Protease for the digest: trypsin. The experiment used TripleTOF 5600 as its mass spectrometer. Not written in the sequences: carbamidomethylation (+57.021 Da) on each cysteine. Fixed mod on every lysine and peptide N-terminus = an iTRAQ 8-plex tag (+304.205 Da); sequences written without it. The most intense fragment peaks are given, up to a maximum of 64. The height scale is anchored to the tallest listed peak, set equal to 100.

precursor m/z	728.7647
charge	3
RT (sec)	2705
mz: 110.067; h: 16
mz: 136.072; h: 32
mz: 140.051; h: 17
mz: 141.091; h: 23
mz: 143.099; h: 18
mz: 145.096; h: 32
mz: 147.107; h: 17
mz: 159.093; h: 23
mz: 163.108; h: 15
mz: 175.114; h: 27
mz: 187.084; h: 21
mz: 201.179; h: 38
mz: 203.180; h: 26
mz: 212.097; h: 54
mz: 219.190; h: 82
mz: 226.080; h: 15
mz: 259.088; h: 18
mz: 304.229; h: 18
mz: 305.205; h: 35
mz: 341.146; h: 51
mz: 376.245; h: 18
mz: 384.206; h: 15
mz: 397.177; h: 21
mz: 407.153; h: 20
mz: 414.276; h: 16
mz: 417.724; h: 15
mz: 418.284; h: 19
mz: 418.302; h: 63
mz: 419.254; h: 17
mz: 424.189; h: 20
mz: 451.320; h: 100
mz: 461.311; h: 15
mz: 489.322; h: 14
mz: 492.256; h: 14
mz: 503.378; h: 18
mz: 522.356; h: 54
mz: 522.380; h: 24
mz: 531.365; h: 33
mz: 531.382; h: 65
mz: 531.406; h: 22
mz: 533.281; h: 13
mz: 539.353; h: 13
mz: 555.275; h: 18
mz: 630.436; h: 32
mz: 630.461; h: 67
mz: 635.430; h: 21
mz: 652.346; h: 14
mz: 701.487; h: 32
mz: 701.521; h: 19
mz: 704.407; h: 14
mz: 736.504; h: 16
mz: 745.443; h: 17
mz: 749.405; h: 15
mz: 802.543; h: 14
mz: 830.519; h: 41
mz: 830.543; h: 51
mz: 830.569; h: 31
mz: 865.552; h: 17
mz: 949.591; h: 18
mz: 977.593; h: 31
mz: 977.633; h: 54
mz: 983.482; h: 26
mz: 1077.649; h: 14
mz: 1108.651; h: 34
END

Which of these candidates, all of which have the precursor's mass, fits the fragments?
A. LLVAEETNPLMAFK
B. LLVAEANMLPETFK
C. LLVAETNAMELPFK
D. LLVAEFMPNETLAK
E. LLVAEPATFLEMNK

The answer is D. b and y ions that find a matching peak: 6 for A, 6 for B, 6 for C, 10 for D and 6 for E.

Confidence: 99%
Peak assignments:
* 341.146 = internal PNE
* 418.302 = b1
* 451.320 = y1
* 503.378 = a2
* 522.356 = y2
* 531.382 = b2
* 555.275 = internal PNETL
* 630.461 = b3
* 635.430 = y3
* 701.487 = b4
* 830.519 = b5
* 977.593 = b6
* 1108.651 = b7